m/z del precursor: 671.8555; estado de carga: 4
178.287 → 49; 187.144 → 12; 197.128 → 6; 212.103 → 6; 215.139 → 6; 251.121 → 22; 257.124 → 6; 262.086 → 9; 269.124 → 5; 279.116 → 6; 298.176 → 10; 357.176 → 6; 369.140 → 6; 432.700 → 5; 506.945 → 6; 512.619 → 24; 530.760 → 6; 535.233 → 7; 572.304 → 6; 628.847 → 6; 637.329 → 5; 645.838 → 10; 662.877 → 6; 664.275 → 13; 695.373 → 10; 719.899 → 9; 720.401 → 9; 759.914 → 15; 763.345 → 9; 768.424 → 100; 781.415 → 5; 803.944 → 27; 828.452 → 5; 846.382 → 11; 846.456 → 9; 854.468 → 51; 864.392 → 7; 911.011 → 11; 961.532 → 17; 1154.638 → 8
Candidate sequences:
#1 MFQQEVTITAPNGLHTRPAAQFVK (confidence 99%)
Modifications: none
Monoisotopic mass: 2683.3904 Da
Precursor mass error: +0.9 ppm
Share of listed intensity explained: 73%
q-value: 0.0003
Species: Escherichia coli
Neutral mass: 2683.393 Da
Order taken from the database: M1-F2, G13-L14, H15-Q21, F22-K24
Fragment assignments: 187.144 is int(TI-CO), 197.128 is y3++, 212.103 is int(PN), 215.139 is int(TI), 251.121 is a2, 257.124 is int(QQ), 269.124 is int(PNG), 279.116 is b2, 357.176 is int(QEV), 512.619 is y14+++, 535.233 is b4, 662.877 is y12++, 664.275 is b5, 719.899 is y13++, 720.401 is y13++ isotope, 759.914 is y14-NH3++, 763.345 is b6, 768.424 is y14++, 803.944 is y15++, 846.382 is b7-H2O, 854.468 is y16++, 864.392 is b7, 911.011 is y17++, 961.532 is y18++, 1154.638 is y10

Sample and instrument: Sample species: Escherichia coli. Anti-FLAG pulldown with TEV elution; sulfo-SDA crosslinking (50-1000 µM) with UV stimulation at 365 nm; LysC/trypsin digestion; Superdex peptide SEC fractionation; nanoLC on 50 cm EASY-Spray C18; Orbitrap Fusion Lumos DDA with HCD; xiSEARCH. The sample: run type: fraction series; strain: K12; material: affinity pull-down eluate from cell lysate; genotype: SPA-tagged yacL; treatment: anti-FLAG pull-down, bait YacL; extract: sulfo-SDA crosslinked tryptic peptides, peptide size exclusion fraction; fraction: SEC fraction 07. Protein digestion was performed with trypsin. The peptides were measured on Orbitrap Fusion Lumos.